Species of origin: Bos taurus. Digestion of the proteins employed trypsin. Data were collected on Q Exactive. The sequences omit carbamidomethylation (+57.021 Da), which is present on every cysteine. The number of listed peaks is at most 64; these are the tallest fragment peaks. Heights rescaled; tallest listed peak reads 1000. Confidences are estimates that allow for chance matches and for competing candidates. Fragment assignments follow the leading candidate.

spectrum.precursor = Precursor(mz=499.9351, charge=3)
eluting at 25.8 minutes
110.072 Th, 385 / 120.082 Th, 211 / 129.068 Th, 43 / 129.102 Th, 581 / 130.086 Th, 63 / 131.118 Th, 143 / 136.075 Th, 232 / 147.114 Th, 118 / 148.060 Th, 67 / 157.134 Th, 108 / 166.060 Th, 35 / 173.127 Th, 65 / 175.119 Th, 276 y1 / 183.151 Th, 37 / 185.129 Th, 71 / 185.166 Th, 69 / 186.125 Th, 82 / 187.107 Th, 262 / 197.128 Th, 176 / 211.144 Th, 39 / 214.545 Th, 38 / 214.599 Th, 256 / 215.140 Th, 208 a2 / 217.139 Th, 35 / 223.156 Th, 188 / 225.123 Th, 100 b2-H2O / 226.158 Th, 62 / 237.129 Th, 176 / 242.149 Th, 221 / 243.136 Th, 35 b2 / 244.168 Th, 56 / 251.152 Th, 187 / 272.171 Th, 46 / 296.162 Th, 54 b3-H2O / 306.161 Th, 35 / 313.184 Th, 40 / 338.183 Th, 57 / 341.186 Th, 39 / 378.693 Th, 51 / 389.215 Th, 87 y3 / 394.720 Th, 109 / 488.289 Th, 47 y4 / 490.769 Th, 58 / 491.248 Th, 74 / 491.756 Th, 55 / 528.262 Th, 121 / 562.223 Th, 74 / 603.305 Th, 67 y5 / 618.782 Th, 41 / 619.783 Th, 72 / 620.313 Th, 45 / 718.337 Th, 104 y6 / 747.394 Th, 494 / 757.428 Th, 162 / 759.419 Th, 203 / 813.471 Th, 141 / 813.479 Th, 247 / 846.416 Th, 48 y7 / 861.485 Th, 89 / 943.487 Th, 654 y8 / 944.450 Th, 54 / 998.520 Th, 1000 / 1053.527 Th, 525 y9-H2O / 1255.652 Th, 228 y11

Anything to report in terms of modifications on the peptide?
The answer is no.

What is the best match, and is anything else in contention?
ELALQPKDDVVDR 0.99